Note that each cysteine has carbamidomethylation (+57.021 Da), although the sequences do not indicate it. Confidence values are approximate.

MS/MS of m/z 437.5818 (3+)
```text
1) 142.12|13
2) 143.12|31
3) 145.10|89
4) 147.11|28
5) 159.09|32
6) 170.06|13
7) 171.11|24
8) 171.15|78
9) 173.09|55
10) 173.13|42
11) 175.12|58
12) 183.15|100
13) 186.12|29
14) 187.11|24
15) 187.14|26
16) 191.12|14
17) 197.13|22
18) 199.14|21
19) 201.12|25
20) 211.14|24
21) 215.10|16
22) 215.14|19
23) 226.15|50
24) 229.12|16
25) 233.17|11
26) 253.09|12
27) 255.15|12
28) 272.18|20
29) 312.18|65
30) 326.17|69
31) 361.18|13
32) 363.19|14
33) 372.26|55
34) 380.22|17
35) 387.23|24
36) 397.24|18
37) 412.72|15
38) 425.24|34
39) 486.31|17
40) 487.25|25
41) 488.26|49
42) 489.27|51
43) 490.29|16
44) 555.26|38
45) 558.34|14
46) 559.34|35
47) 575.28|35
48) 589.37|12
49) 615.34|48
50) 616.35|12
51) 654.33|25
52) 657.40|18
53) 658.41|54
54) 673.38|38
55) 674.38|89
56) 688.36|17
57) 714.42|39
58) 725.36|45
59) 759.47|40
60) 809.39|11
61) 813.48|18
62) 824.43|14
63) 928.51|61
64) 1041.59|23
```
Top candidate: ATPLDVVENPKK - 99%
Formula: C58H99N15O19 | Calculated mass: 1309.7242 Da | Precursor error: -0.5 ppm | Share of listed intensity explained: 27% | Bond coverage: 9 of 11 | Protein's organism: Cupriavidus metallidurans | Residues whose order the peaks leave open: A1-T2, P10-K11
Annotation: 145.10 [a2]; 147.11 [y1]; 173.09 [b2]; 326.17 [internal PLD]; 372.26 [y3]; 380.22 [y10 3+]; 425.24 [internal PLDV]; 486.31 [y4]; 615.34 [y5]; 714.42 [y6]; 813.48 [y7]; 928.51 [y8]; 1041.59 [y9]

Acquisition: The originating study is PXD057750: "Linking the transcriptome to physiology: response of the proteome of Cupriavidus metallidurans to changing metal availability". Taxonomy: Cupriavidus metallidurans CH34. The sample: medium: Tris-buffered mineral salt medium with sodium gluconate. Protease used: trypsin. The instrument was Orbitrap Exploris 480, and the fragmentation method was HCD.